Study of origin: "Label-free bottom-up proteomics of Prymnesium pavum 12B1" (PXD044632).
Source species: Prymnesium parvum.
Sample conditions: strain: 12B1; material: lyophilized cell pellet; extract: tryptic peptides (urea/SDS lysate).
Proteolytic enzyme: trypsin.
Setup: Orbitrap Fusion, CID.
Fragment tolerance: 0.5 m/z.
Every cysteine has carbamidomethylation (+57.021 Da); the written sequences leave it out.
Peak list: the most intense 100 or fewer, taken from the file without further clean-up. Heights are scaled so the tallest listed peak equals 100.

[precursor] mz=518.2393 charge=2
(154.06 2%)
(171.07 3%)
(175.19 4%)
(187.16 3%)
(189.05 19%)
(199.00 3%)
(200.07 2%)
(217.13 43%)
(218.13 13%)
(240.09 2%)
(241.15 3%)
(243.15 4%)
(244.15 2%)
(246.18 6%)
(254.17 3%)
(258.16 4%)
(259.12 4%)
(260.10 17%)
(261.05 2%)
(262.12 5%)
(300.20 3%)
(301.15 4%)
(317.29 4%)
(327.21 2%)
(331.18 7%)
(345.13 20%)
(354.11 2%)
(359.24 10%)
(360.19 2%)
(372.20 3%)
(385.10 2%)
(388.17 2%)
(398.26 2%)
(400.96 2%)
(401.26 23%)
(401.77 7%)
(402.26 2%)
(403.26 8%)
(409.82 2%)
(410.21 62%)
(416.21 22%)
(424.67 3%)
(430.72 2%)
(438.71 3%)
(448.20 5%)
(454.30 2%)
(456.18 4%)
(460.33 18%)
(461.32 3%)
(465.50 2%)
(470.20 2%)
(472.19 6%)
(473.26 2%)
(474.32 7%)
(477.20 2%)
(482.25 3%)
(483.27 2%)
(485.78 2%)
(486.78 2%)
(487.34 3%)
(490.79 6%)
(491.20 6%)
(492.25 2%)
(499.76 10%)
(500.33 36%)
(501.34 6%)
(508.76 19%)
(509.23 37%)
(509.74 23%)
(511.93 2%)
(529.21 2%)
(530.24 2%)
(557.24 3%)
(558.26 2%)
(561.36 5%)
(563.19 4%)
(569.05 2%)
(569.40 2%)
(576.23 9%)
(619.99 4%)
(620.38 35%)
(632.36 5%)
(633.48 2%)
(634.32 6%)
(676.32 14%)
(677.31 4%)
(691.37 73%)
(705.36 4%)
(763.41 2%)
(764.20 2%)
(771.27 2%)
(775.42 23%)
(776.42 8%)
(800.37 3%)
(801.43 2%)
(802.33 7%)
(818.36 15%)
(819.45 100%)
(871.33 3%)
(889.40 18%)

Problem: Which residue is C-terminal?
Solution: Lysine, K.

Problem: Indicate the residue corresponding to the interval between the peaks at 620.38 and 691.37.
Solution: Difference 70.99, in line with alanine (A) (residue mass 71.04).

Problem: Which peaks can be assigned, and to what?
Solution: {"218.13": "y2+ +AK", "331.18": "y3+ +L", "460.33": "y4+ +E", "620.38": "y5+ +C", "691.37": "y6+ +A", "819.45": "y7+ +Q", "410.21": "y7++", "217.13": "b2+ +SE", "345.13": "b3+ +Q", "416.21": "b4+ +A", "576.23": "b5+ +C", "705.36": "b6+ +E", "818.36": "b7+ +L", "889.40": "b8+ +A", "401.26": "y7-H2O++", "327.21": "b3-H2O+", "398.26": "b4-H2O+", "800.37": "b7-H2O+", "871.33": "b8-H2O+", "189.05": "a2+", "509.23": "precursor-H2O++", "461.32": "y4+ 13C"}

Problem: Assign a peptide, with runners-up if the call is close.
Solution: SEQACELAK, near certain, 99%

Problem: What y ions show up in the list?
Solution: y2, y3, y4, y5, y6 and y7.